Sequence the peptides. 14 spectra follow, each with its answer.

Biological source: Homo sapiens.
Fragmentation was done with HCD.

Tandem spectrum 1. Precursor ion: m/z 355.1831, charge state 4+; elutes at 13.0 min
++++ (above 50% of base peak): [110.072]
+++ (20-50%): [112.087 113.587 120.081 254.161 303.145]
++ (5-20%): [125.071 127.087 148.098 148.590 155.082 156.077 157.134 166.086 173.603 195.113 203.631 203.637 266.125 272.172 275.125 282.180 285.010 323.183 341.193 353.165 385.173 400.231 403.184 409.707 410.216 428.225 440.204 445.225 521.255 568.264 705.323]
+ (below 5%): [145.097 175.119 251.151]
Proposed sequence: RPSSTALHQHHF - 99%
Fragment assignments:
mz,ion
110.072,imm H
112.087,imm R-NH3
120.081,imm F
166.086,y1+
251.151,int. LH
254.161,b2+
266.125,int. HQ
275.125,int. HH
303.145,y2+
323.183,b3-H2O+
341.193,b3+
353.165,y5++
400.231,a4+
403.184,int. HQH
409.707,y6++
410.216,b4-H2O+
428.225,b4+
440.204,y3+
445.225,y7++
568.264,y4+
705.323,y5+

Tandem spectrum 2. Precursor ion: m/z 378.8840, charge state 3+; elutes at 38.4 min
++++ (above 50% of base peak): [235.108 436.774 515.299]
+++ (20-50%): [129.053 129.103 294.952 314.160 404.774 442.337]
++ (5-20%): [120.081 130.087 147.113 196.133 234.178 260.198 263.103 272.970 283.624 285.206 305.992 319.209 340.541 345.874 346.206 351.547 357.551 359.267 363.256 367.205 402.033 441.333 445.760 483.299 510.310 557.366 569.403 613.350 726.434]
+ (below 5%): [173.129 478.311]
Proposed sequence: DFM(ox)RPIVLK - 99%
Fragment assignments:
mz,ion
120.081,imm F
129.103,y1-H2O+
130.087,y1-NH3+
147.113,y1+
235.108,a2+
260.198,y2+
263.103,b2+
283.624,b4++
285.206,y5++
340.541,y8+++
357.551,p-CH4SO+++
359.267,y3+
363.256,y6++
404.774,y7-CH4SO++
436.774,y7++
478.311,y8-CH4SO++
510.310,y8++
569.403,y5+

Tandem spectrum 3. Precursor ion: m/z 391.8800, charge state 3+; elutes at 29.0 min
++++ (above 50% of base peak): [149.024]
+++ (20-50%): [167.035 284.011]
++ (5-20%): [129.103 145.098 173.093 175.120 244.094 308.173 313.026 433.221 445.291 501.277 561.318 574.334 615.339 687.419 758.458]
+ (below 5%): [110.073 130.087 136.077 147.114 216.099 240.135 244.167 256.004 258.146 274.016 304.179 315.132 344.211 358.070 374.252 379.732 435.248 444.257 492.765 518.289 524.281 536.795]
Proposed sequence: TANEALEAAKR - 90%
Fragment assignments:
mz,ion
145.098,a2+
173.093,b2+
175.120,y1+
315.132,int. ANE
344.211,y6++
374.252,y3+
379.732,y7++
435.248,y8-H2O++
444.257,y8++
445.291,y4+
492.765,y9-NH3++
501.277,y9++
536.795,y10++
574.334,y5+
687.419,y6+
758.458,y7+

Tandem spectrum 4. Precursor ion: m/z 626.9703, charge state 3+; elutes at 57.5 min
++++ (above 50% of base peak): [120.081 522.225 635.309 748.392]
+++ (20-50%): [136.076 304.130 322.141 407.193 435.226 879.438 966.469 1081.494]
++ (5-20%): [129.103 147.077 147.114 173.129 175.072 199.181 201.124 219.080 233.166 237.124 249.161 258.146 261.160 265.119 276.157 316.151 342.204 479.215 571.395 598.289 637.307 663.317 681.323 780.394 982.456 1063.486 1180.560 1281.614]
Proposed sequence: SSFLYTVDSMLLDMEK - 99%
Fragment assignments:
mz,ion
120.081,imm F
129.103,y1-H2O+
136.076,imm Y
147.077,a2+
147.114,y1+
173.129,int. TV-CO
175.072,b2+
201.124,int. TV
219.080,int. SM
233.166,int. FL-CO
237.124,int. YT-CO
258.146,y2-H2O+
261.160,int. FL
265.119,int. YT
276.157,y2+
304.130,b3-H2O+
316.151,int. TVD
322.141,b3+
342.204,int. LLD
407.193,y3+
435.226,b4+
479.215,int. YTVD
522.225,y4+
598.289,b5+
635.309,y5+
681.323,b6-H2O+
748.392,y6+
780.394,b7-H2O+
879.438,y7+
966.469,y8+
982.456,b9-H2O+
1063.486,y9-H2O+
1081.494,y9+
1180.560,y10+
1281.614,y11+

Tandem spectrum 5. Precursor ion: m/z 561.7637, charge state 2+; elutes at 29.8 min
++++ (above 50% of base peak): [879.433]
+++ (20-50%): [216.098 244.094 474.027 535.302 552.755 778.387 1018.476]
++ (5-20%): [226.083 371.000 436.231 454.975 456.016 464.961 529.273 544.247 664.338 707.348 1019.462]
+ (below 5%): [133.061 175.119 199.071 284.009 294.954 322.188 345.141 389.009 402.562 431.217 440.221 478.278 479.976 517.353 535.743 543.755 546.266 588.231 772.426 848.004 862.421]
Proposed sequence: NETNEVNFR - 99%
Fragment assignments:
mz,ion
175.119,y1+
216.098,a2+
226.083,b2-H2O+
244.094,b2+
322.188,y2+
345.141,b3+
431.217,y7-H2O++
436.231,y3+
440.221,y7++
535.302,y4+
552.755,p-H2O++
588.231,b5+
664.338,y5+
778.387,y6+
879.433,y7+

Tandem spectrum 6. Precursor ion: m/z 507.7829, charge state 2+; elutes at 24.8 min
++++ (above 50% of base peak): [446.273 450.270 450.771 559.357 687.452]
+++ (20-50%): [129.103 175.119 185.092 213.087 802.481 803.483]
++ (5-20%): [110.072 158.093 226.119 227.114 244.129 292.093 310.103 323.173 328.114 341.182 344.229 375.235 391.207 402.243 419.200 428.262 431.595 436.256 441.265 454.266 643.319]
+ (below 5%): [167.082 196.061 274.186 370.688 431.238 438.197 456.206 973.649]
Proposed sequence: DPDKLATVR - 99%
Fragment assignments:
mz,ion
158.093,y1-NH3+
175.119,y1+
185.092,a2+
213.087,b2+
244.129,int. DK
274.186,y2+
310.103,b3-H2O+
328.114,b3+
341.182,int. PDK
344.229,y6++
375.235,y3+
428.262,y4-H2O+
438.197,b4-H2O+
441.265,y8-H2O++
446.273,y4+
450.270,y8++
454.266,int. PDKL
456.206,b4+
559.357,y5+
687.452,y6+
802.481,y7+

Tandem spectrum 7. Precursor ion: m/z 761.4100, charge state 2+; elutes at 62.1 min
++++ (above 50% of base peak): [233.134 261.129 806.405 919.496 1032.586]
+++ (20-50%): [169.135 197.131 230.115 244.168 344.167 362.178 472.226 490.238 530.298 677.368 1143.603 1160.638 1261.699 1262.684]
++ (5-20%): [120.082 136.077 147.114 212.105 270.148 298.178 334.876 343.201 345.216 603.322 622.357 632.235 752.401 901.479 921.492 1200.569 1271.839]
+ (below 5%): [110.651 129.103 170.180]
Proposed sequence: M(ox)LTQILEFGQTPK - 99%
Fragment assignments:
mz,ion
120.082,imm F
129.103,y1-H2O+
147.114,y1+
197.131,b2-CH4SO+
212.105,int. TQ-H2O
230.115,int. TQ
233.134,a2+
244.168,y2+
261.129,b2+
298.178,b3-CH4SO+
343.201,int. LTQ
344.167,b3-H2O+
345.216,y3+
362.178,b3+
472.226,b4-H2O+
490.238,b4+
530.298,y5+
603.322,b5+
677.368,y6+
752.401,p-H2O++
806.405,y7+
901.479,y8-H2O+
919.496,y8+
1032.586,y9+
1160.638,y10+
1261.699,y11+

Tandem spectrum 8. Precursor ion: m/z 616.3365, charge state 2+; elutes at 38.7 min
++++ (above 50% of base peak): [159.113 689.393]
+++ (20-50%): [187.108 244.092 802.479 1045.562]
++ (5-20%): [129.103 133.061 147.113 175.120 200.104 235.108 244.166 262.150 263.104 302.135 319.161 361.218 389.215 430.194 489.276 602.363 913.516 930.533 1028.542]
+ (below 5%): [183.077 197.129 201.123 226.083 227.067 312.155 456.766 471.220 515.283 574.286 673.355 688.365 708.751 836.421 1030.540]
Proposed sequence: SVDQISLQVSR - 99%
Fragment assignments:
mz,ion
159.113,a2+
175.120,y1+
187.108,b2+
201.123,int. IS
244.092,int. DQ
262.150,y2+
302.135,b3+
361.218,y3+
430.194,b4+
456.766,y8-H2O++
489.276,y4+
602.363,y5+
689.393,y6+
802.479,y7+
913.516,y8-NH3+
930.533,y8+
1028.542,y9-NH3+
1045.562,y9+

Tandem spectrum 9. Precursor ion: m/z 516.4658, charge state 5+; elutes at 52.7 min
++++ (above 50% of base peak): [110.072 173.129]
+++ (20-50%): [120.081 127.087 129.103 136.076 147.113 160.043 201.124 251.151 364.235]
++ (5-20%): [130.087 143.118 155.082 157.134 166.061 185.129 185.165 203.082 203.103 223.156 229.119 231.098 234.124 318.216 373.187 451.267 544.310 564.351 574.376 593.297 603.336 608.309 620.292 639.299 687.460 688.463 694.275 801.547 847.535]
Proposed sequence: SLIHLVGPSDC(cam)TLHGFVHGGVTM(ox)K - 90%
Fragment assignments:
mz,ion
110.072,imm H
120.081,imm F
127.087,int. GP-CO
129.103,y1-H2O+
130.087,y1-NH3+
147.113,y1+
155.082,int. GP
173.129,a2+
201.124,b2+
223.156,int. IH-CO
251.151,int. IH
364.235,int. LIH
373.187,y7++
451.267,b4+
544.310,y6-CH4SO+
564.351,b5+
593.297,y11++
608.309,y6+
620.292,y17+++
639.299,y18+++

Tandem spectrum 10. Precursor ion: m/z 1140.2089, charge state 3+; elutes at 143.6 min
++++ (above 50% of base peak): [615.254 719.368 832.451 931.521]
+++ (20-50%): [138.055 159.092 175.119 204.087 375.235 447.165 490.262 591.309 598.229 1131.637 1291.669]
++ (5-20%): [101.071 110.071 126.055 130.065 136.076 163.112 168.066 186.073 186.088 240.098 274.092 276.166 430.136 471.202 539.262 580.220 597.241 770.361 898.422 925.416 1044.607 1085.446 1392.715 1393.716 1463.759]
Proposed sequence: MGSGNPAPGGVC(cam)WLQQGQEATC(cam)SLVLQTDVTR picked at isotope +1 - 90%
Fragment assignments:
mz,ion
101.071,imm Q
159.092,imm W
175.119,y1+
186.088,int. QG
276.166,y2+
375.235,y3+
430.136,b5-NH3+
447.165,b5+
471.202,int. PGGVC(cam)
490.262,y4+
591.309,y5+
597.241,b7-H2O+
598.229,b7-NH3+
615.254,b7+
719.368,y6+
832.451,y7+
925.416,b11+
931.521,y8+
1044.607,y9+
1085.446,b12+
1131.637,y10+
1291.669,y11+
1392.715,y12+
1393.716,y12+ 13C
1463.759,y13+

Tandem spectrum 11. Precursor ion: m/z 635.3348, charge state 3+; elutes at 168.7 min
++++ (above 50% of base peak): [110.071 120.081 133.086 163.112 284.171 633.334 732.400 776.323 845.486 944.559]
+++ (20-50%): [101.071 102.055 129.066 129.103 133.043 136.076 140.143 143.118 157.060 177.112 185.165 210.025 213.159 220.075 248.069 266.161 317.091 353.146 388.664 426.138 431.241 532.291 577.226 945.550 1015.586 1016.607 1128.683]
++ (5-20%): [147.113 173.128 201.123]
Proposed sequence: C(cam)SSLEQALAVLVTTFHK - 99%
Fragment assignments:
mz,ion
101.071,imm Q
102.055,imm E
110.071,imm H
120.081,imm F
129.103,y1-H2O+
133.043,a1+
147.113,y1+
173.128,int. SL-CO
185.165,int. VL-CO
201.123,int. SL
213.159,int. VL
220.075,a2+
248.069,b2+
266.161,y2-H2O+
284.171,y2+
317.091,b3-H2O+
431.241,y3+
532.291,y4+
577.226,b5+
633.334,y5+
732.400,y6+
776.323,b7+
845.486,y7+
944.559,y8+
1015.586,y9+
1128.683,y10+

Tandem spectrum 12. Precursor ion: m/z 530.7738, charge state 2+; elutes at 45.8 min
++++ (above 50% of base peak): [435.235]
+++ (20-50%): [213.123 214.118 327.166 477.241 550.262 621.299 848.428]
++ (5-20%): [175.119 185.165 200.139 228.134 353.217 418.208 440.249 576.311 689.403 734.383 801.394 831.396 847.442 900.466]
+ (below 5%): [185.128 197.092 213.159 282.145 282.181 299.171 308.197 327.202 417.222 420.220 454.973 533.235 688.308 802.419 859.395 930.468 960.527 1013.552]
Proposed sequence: (ac)-AVNLADPYR - 99%
Fragment assignments:
mz,ion
175.119,y1+
185.128,a2+
200.139,int. NL-CO
213.123,b2+
214.118,int. VN
228.134,int. NL
299.171,a3+
327.166,b3+
327.202,int. VNL
417.222,y3-H2O+
418.208,y3-NH3+
435.235,y3+
440.249,b4+
533.235,y4-NH3+
550.262,y4+
621.299,y5+
734.383,y6+
831.396,y7-NH3+
848.428,y7+
930.468,y8-NH3+

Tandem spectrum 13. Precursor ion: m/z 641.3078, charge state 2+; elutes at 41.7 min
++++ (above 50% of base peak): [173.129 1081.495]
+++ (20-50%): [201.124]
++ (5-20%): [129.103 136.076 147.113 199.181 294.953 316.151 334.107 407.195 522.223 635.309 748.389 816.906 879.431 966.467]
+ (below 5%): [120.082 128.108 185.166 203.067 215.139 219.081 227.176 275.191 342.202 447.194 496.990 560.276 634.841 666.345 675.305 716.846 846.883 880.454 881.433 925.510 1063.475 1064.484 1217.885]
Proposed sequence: TVDSMLLDMEK - 99%
Fragment assignments:
mz,ion
129.103,y1-H2O+
147.113,y1+
173.129,a2+
199.181,int. LL-CO
201.124,b2+
203.067,int. DS
219.081,int. SM
227.176,int. LL
316.151,b3+
334.107,int. DSM
342.202,int. LLD
407.195,y3+
447.194,int. DSML
522.223,y4+
635.309,y5+
748.389,y6+
879.431,y7+
966.467,y8+
1063.475,y9-H2O+
1064.484,y9-H2O+ 13C
1081.495,y9+

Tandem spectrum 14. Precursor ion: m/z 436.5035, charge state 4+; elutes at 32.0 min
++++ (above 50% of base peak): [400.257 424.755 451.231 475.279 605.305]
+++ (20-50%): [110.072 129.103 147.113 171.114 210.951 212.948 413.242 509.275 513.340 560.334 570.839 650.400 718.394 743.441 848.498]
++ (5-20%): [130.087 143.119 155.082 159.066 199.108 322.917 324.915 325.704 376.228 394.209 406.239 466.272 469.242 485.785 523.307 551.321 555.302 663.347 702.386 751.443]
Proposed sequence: (ac)-KGNKGPGLTPTHLPGVK - 99%
Fragment assignments:
mz,ion
110.072,imm H
129.103,y1-H2O+
130.087,y1-NH3+
143.119,a1+
147.113,y1+
155.082,int. GP
171.114,b1+
199.108,int. TP
325.704,y6++
376.228,y7++
400.257,y4+
406.239,y12+++
413.242,int. LTPT
424.755,y8++
466.272,y9-H2O++
475.279,y9++
513.340,y5+
523.307,y10-NH3++
551.321,y11-H2O++
560.334,y11++
650.400,y6+
751.443,y7+
848.498,y8+